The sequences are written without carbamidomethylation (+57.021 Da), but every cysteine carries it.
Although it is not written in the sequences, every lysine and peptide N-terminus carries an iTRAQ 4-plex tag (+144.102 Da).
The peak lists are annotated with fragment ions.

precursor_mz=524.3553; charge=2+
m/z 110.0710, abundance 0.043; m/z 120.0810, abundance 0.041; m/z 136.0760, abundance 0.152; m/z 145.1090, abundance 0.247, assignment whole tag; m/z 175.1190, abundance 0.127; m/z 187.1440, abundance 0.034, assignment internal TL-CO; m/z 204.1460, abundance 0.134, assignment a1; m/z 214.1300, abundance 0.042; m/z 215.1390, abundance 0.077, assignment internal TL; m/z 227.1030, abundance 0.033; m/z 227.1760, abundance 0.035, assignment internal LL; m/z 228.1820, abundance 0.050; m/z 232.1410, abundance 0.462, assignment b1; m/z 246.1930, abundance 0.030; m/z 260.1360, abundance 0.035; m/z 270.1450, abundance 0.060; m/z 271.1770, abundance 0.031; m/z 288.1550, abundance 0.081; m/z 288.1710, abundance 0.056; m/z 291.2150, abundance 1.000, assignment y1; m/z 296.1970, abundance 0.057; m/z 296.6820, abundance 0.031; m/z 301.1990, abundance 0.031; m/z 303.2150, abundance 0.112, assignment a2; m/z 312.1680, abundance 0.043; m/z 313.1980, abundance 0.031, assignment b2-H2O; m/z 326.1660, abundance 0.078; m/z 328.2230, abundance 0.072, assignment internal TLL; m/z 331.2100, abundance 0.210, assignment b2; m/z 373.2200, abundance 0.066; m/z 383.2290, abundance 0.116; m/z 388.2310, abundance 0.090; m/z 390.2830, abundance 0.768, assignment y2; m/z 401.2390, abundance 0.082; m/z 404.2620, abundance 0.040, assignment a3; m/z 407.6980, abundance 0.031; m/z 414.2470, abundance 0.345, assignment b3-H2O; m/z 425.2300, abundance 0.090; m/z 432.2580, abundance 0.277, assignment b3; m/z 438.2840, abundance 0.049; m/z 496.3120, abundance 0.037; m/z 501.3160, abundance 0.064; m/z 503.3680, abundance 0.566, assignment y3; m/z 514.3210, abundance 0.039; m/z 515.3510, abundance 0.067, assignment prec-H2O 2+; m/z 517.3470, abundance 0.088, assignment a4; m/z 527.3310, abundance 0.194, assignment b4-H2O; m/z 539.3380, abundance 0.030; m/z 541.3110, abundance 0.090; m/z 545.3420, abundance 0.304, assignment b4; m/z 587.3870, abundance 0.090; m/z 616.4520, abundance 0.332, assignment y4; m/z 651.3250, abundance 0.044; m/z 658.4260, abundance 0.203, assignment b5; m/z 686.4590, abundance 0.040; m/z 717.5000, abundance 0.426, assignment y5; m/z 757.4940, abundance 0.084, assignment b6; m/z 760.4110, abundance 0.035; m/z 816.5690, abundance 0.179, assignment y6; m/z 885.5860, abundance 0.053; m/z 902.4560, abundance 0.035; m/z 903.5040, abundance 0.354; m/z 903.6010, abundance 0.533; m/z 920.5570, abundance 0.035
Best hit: SVTLLVK
Confidence: confident
Alternatives: none found
Chemical formula: C43[13C]6H90N10[15N]2O12 | Theoretical neutral mass: 1046.6943 Da | Intensity explained: 68% | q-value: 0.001 | Observed mass: 1046.696 Da | Stretches of unproven order: none

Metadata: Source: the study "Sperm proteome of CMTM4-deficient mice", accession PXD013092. Derived from Mus musculus. Protease used: trypsin. Acquired on Q Exactive.